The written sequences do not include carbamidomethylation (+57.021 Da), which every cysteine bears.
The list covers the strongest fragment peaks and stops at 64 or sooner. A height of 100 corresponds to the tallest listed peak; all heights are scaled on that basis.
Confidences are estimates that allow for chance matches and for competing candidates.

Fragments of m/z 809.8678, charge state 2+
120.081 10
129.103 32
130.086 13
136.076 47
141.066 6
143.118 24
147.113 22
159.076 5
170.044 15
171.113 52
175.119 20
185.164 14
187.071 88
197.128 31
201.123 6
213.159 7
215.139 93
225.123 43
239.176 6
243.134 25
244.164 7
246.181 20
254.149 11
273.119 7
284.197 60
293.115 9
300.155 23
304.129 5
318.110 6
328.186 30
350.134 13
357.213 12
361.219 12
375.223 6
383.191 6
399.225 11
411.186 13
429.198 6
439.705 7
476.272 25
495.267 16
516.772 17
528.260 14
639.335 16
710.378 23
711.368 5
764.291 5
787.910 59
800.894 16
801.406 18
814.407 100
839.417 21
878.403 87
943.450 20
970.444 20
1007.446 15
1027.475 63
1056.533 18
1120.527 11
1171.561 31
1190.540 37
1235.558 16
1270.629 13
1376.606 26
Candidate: ELGEYGMEAYTEVK
Confidence: 99%
Elemental formula: C71H107N15O26S
Error: -1.4 ppm
Intensity explained: 39%
Bonds covered: 11 of 13
Protein: aldehyde dehydrogenase (NAD(+)) (DPMN_103504, A0A9D4HA63)
Protein positions: 496-509
Observed mass: 1617.721 Da
Order not shown by the fragments: E1-L2, G6-M7
Fragment assignments: y1 +K at 147.113, y2 +V at 246.181, y3 +E at 375.223, y4 +T at 476.272, y5 +Y at 639.335, y6 +A at 710.378, y7 +E at 839.417, y9 +GM at 1027.475, y10 +Y at 1190.540, y12 +GE at 1376.606, b2 +EL at 243.134, b3 +G at 300.155, b4 +E at 429.198, y1-H2O at 129.103, y1-NH3 at 130.086, y3-H2O at 357.213, b2-H2O at 225.123, b4-H2O at 411.186, a2 at 215.139, GME internal at 318.110, GEY internal at 350.134, imm(Y) at 136.076

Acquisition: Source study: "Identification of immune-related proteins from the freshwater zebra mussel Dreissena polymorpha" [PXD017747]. The sample derives from Dreissena polymorpha. Enzymatic digestion was performed using trypsin. Acquisition instrument: Q Exactive HF.